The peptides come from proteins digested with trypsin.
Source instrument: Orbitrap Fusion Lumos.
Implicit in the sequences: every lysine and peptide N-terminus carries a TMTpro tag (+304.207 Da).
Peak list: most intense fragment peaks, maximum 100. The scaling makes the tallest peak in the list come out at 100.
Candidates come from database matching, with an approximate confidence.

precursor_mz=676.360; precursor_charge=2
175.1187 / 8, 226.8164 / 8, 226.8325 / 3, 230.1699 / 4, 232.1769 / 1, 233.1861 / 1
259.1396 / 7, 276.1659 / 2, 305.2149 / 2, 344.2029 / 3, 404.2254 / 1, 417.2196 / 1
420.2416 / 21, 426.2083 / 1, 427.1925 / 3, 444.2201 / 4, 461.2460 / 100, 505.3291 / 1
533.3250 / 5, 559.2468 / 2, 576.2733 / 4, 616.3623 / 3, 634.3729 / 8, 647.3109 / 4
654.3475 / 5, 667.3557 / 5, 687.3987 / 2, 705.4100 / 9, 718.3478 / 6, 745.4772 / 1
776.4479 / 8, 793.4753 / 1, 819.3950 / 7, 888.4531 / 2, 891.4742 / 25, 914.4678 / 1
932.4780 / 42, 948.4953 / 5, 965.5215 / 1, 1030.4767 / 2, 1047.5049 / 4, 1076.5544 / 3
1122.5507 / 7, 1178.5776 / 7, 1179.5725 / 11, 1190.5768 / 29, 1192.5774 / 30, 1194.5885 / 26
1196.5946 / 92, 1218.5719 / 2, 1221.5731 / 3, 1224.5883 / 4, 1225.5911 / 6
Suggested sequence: DLTAADGQTR
Match probability: 0.99
Calculated monoisotopic mass: 1350.7064 Da; Matched intensity: 52%; Backbone bonds with an ion: 9 of 9; Precursor neutral mass: 1350.705 Da
Assignments: 461.2460 (y4), 932.4780 (y9), 891.4742 (b6), 420.2416 (b1), 705.4100 (b4), 634.3729 (b3), 776.4479 (b5), 175.1187 (y1), 819.3950 (y8), 259.1396 (y2-NH3), 718.3478 (y7), 533.3250 (b2), 667.3557 (precursor-H2O²⁺), 948.4953 (b7), 444.2201 (y4-NH3), 576.2733 (y5), 647.3109 (y6), 1076.5544 (b8), 616.3623 (b3-H2O), 559.2468 (y5-NH3), 276.1659 (y2), 305.2149 (tag ion), 687.3987 (b4-H2O), 914.4678 (y9-H2O), 505.3291 (a2), 404.2254 (y3)